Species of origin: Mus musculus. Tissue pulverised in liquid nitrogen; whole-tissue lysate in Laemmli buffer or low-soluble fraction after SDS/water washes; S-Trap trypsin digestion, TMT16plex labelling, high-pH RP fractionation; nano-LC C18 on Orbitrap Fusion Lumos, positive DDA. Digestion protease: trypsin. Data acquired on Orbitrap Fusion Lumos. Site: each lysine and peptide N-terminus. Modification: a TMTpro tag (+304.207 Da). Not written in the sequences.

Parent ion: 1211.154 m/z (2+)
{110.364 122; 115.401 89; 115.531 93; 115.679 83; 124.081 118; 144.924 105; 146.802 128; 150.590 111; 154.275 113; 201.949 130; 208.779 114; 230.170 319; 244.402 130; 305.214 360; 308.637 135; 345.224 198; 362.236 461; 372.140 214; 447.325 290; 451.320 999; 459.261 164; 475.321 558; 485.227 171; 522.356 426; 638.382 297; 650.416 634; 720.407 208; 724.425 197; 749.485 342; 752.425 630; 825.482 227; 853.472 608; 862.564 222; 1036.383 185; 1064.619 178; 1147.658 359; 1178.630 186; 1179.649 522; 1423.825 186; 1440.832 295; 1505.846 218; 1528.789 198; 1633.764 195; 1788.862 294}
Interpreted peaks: y(1) +K 451.320, y(2) +A 522.356, y(3) +Q 650.416, y(4) +V 749.485, y(5) +I 862.564, b(1) +G 362.236, b(2) +I 475.321, b(3) +Y 638.382, b(4) +N 752.425, b(5) +T 853.472, b(8) +PLD 1178.630, a(2) 447.325, a(4) 724.425, a(5) 825.482, tag ion 305.214
Peptide matches:
1. GIYNTPLDM[+15.9949]M[+15.9949]SIVQAK [very high, 99%]
Molecular formula: C94[13C]14H179N21[15N]4O32S2
Calculated monoisotopic mass: 2420.2941 Da
Matched intensity: 54%
Bonds covered: 11 of 15
Protein: Nebulin (Neb, A0A571BF58)
Residues: 4294-4309
Observed mass: 2420.293 Da